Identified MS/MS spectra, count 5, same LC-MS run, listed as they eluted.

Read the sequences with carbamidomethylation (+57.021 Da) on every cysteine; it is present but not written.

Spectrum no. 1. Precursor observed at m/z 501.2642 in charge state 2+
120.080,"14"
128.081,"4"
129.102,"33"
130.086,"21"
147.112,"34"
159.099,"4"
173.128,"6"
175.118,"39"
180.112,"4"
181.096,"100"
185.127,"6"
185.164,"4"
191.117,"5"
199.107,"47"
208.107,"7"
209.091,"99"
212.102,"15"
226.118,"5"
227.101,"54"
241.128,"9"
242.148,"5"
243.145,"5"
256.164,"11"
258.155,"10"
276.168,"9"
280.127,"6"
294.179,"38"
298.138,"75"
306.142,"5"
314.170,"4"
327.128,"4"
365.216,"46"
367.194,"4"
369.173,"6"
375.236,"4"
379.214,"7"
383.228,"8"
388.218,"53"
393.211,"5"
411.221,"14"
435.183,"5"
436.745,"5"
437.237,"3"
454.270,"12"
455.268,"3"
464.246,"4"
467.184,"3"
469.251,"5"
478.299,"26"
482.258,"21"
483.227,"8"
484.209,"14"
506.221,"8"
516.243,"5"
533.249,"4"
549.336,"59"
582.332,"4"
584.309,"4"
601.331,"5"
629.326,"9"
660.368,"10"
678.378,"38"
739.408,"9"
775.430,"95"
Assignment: Q[Deamidated]PPEALAFK
How sure: 0.99
What each peak is: 147.112 (y1) | 294.179 (y2) | 365.216 (y3) | 478.299 (y4) | 549.336 (y5) | 678.378 (y6) | 775.430 (y7) | 388.218 (y7 2+) | 436.745 (y8 2+) | 227.101 (b2) | 129.102 (y1-H2O) | 130.086 (y1-NH3) | 276.168 (y2-H2O) | 660.368 (y6-H2O) | 379.214 (y7-H2O 2+) | 209.091 (b2-H2O) | 306.142 (b3-H2O) | 435.183 (b4-H2O) | 506.221 (b5-H2O) | 199.107 (a2) | 185.127 (int AL) | 256.164 (int ALA) | 280.127 (int PEA-H2O) | 298.138 (int PEA) | 314.170 (int EAL) | 411.221 (int PEAL) | 482.258 (int PEALA) | 629.326 (int PEALAF) | 120.080 (immonium F)

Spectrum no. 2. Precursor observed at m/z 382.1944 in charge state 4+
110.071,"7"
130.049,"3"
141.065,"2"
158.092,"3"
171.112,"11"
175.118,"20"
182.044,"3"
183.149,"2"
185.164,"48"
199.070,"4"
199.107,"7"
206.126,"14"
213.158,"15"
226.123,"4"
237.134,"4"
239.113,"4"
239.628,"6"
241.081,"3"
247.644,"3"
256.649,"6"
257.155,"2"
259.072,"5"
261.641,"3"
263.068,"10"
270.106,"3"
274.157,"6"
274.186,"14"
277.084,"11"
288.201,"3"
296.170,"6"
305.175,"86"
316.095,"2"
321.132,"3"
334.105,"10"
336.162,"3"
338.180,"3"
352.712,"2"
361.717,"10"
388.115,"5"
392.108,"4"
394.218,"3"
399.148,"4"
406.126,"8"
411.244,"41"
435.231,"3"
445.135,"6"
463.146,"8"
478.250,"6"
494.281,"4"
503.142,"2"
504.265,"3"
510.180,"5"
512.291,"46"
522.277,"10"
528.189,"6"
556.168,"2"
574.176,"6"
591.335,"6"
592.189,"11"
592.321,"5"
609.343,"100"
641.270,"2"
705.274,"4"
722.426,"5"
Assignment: ADM[Oxidation]EELVIPTHVR
How sure: 0.99
What each peak is: 175.118 (y1) | 274.186 (y2) | 411.244 (y3) | 206.126 (y3 2+) | 512.291 (y4) | 256.649 (y4 2+) | 609.343 (y5) | 305.175 (y5 2+) | 722.426 (y6) | 361.717 (y6 2+) | 334.105 (b3) | 463.146 (b4) | 592.189 (b5) | 705.274 (b6) | 158.092 (y1-NH3) | 394.218 (y3-NH3) | 494.281 (y4-H2O) | 247.644 (y4-H2O 2+) | 591.335 (y5-H2O) | 592.321 (y5-NH3) | 296.170 (y5-H2O 2+) | 352.712 (y6-H2O 2+) | 270.106 (b3-CH4SO) | 316.095 (b3-H2O) | 399.148 (b4-CH4SO) | 445.135 (b4-H2O) | 528.189 (b5-CH4SO) | 574.176 (b5-H2O) | 641.270 (b6-CH4SO) | 171.112 (int PT-CO) | 185.164 (int LV-CO) | 199.107 (int PT) | 213.158 (int LV) | 237.134 (int HV) | 239.113 (int TH) | 259.072 (int M[Oxidation]E-H2O) | 263.068 (int DM[Oxidation]) | 277.084 (int M[Oxidation]E) | 336.162 (int PTH) | 338.180 (int THV) | 388.115 (int M[Oxidation]EE-H2O) | 392.108 (int DM[Oxidation]E) | 406.126 (int M[Oxidation]EE) | 435.231 (int PTHV) | 110.071 (immonium H)

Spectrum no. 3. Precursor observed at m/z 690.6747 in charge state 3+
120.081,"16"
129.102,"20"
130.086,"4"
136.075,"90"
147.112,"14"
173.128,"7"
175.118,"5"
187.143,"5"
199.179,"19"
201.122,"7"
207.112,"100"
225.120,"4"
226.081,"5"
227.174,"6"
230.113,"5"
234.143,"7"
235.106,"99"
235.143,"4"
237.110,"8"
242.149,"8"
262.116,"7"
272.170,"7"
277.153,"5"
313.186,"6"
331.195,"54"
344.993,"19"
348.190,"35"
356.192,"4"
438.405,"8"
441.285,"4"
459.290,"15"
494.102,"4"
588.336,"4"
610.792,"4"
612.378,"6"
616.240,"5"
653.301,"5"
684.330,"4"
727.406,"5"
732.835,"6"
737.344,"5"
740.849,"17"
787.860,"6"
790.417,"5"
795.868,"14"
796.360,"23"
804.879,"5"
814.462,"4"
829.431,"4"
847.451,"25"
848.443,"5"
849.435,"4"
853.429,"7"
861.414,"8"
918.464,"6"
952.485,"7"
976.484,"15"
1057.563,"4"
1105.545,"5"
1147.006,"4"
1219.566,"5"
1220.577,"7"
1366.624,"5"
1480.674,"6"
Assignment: AYLLQNFNEEGTTEKPSK picked at isotope +1
How sure: 0.90
What each peak is: 147.112 (y1) | 234.143 (y2) | 331.195 (y3) | 459.290 (y4) | 588.336 (y5) | 790.417 (y7) | 847.451 (y8) | 976.484 (y9) | 1105.545 (y10) | 1219.566 (y11) | 1366.624 (y12) | 1480.674 (y13) | 740.849 (y13 2+) | 804.879 (y14 2+) | 861.414 (y15 2+) | 235.106 (b2) | 348.190 (b3) | 129.102 (y1-H2O) | 130.086 (y1-NH3) | 313.186 (y3-H2O) | 441.285 (y4-H2O) | 829.431 (y8-H2O) | 795.868 (y14-H2O 2+) | 796.360 (y14-NH3 2+) | 207.112 (a2) | 684.330 (prec-H2O 3+) | 199.179 (int LL-CO) | 227.174 (int LL) | 242.149 (int LQ) | 262.116 (int NF) | 277.153 (int YL) | 356.192 (int LQN) | 120.081 (immonium F) | 136.075 (immonium Y) | 1220.577 (y11 isotope)

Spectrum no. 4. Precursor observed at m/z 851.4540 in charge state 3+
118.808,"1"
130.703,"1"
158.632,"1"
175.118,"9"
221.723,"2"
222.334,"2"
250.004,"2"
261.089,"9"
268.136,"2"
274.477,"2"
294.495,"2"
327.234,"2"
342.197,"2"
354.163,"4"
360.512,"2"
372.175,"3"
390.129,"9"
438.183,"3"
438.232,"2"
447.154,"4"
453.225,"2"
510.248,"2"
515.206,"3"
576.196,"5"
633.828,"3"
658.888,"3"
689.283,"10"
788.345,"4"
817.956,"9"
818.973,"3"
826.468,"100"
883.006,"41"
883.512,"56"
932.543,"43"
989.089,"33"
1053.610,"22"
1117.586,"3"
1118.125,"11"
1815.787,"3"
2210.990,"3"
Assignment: ADMEELVIPTHVRAQYVALLQR
How sure: 0.90
What each peak is: 175.118 (y1) | 658.888 (y11 2+) | 826.468 (y14 2+) | 883.006 (y15 2+) | 932.543 (y16 2+) | 989.089 (y17 2+) | 1053.610 (y18 2+) | 1118.125 (y19 2+) | 447.154 (b4) | 576.196 (b5) | 689.283 (b6) | 788.345 (b7) | 817.956 (y14-NH3 2+) | 261.089 (int ME) | 354.163 (int EEL-H2O) | 372.175 (int EEL) | 390.129 (int MEE) | 883.512 (y15 2+ isotope)

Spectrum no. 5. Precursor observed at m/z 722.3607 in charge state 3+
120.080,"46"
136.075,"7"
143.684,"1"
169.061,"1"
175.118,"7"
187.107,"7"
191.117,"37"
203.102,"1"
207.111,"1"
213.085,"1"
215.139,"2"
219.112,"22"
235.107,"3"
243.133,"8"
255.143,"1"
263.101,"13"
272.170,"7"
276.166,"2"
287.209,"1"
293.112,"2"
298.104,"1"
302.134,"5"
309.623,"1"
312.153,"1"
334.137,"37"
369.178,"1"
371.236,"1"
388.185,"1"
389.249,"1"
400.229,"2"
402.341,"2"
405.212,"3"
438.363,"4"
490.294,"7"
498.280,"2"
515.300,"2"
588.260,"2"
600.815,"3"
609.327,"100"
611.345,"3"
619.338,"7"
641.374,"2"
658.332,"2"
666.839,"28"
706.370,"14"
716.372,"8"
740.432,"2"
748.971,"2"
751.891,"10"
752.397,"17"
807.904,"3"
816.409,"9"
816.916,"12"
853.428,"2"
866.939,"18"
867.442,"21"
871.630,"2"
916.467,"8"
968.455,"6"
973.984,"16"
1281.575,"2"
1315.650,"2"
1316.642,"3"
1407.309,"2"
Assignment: AFDVTEAVN[Deamidated]FWQQLSRPR
How sure: 0.95
What each peak is: 175.118 (y1) | 272.170 (y2) | 515.300 (y4) | 609.327 (y9 2+) | 666.839 (y10 2+) | 716.372 (y11 2+) | 751.891 (y12 2+) | 816.409 (y13 2+) | 866.939 (y14 2+) | 916.467 (y15 2+) | 973.984 (y16 2+) | 219.112 (b2) | 334.137 (b3) | 1281.575 (b11) | 255.143 (y2-NH3) | 498.280 (y4-NH3) | 600.815 (y9-NH3 2+) | 1315.650 (y10-NH3) | 658.332 (y10-NH3 2+) | 807.904 (y13-NH3 2+) | 191.117 (a2) | 235.107 (int FD-CO) | 263.101 (int FD) | 302.134 (int TEA) | 120.080 (immonium F) | 752.397 (y12 2+ isotope) | 816.916 (y13 2+ isotope) | 867.442 (y14 2+ isotope) | 1316.642 (y10-NH3 isotope)

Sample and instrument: The sample was taken from Homo sapiens. Digestion was done with trypsin. Frag. method: HCD.